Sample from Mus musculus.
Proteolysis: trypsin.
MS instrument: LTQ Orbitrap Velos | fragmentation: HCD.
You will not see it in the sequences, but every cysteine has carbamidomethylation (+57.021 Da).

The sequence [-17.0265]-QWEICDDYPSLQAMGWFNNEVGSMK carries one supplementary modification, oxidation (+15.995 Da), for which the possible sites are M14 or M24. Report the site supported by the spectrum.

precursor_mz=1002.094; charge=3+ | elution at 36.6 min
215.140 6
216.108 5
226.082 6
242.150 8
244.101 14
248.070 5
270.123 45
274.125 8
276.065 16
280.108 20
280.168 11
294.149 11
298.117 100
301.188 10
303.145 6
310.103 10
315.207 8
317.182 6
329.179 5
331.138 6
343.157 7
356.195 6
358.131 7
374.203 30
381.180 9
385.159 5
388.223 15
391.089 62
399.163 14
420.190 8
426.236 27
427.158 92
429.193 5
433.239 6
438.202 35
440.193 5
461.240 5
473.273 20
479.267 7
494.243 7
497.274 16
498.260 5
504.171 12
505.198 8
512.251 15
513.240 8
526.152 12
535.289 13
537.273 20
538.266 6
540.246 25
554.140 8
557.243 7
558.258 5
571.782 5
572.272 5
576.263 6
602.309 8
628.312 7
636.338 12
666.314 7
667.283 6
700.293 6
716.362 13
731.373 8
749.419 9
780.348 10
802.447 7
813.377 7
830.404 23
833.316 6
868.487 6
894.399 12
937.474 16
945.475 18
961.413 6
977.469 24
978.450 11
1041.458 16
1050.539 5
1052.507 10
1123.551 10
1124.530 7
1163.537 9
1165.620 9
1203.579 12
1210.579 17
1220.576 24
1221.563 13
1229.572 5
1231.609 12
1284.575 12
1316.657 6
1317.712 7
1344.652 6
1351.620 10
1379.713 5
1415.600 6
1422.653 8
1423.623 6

Placement on M24 fits y4 at 438.202, y5 at 537.273 and y9 at 1041.458; placement on M14 does not. Position of the modification: M24. Written out: [-17.0265]-QWEICDDYPSLQAMGWFNNEVGSM[+15.9949]K.

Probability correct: 99%
Identified fragments:
270.123: a2
280.108: b2-H2O
294.149: y2
298.117: b2
317.182: y3-CH4SO
374.203: y4-CH4SO
381.180: y3
391.089: CDD internal
399.163: a3
420.190: y4-H2O
426.236: PSLQ internal
427.158: b3
438.202: y4
461.240: YPSL internal
473.273: y5-CH4SO
497.274: PSLQA internal
512.251: a4
537.273: y5
540.246: b4
628.312: PSLQAM internal
666.314: y6
716.362: y7-CH4SO
780.348: y7
830.404: y8-CH4SO
894.399: y8
977.469: y9-CH4SO
1041.458: y9
1220.576: y11-CH4SO
1284.575: y11
1415.600: y12
1422.653: y13-CH4SO
Likely also present: YRLPSNVDQSALSCSLSADGMLTFSGPK/3 at m/z 1001.15, with y3 301.188, y5 535.289, y6 636.338, y7 749.419, b8 945.475, y10 1052.507, y11 1123.551, y12 1210.579, b11 1231.609